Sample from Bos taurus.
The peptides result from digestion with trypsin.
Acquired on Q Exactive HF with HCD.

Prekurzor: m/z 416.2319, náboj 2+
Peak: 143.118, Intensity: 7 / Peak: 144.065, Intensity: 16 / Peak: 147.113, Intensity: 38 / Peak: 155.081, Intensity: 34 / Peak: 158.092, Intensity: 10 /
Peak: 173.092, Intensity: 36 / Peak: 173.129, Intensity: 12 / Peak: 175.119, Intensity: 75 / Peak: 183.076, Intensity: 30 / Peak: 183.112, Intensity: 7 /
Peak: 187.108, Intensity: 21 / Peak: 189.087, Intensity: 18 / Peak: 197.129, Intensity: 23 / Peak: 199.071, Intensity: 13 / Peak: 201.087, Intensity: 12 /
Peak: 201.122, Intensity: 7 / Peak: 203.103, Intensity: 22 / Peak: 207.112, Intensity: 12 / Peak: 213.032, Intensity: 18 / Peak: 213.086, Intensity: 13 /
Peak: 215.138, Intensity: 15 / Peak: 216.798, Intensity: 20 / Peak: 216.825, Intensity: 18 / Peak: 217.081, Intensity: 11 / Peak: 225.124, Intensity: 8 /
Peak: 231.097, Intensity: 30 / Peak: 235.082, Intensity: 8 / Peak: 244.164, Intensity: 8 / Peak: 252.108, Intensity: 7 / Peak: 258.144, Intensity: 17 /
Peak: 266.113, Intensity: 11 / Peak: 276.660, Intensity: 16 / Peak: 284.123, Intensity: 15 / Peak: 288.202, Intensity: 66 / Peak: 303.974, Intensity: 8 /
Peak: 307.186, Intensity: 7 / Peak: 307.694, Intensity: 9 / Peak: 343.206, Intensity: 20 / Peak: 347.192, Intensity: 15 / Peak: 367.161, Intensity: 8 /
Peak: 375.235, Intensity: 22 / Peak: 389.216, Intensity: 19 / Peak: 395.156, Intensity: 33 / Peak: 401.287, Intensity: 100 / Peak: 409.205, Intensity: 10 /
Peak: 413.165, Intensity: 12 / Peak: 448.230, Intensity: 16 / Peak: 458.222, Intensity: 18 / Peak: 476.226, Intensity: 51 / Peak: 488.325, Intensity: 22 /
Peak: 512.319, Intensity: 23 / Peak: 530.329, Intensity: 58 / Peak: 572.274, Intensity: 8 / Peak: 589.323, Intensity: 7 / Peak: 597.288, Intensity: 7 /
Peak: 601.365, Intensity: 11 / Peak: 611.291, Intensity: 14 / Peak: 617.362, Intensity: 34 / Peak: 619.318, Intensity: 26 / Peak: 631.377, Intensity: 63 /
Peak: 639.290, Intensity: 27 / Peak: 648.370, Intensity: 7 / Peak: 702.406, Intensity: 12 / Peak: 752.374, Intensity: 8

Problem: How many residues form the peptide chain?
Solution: 7 residues.

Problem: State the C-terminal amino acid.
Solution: Arginine, symbol R.

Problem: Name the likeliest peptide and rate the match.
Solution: EATELLR - secure

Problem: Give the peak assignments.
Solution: y(1)-NH3 at 158.092; a(2) at 173.092; y(1) at 175.119; b(2)-H2O at 183.076; b(2) at 201.087; b(3)-H2O at 284.123; y(2) at 288.202; y(5)-H2O^2 at 307.186; y(3) at 401.287; b(4)-H2O at 413.165; y(4)-H2O at 512.319; y(4) at 530.329; y(5) at 631.377

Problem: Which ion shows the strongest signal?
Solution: m/z 401.287 = y(3); the last 3 residues (LLR), charge 1+.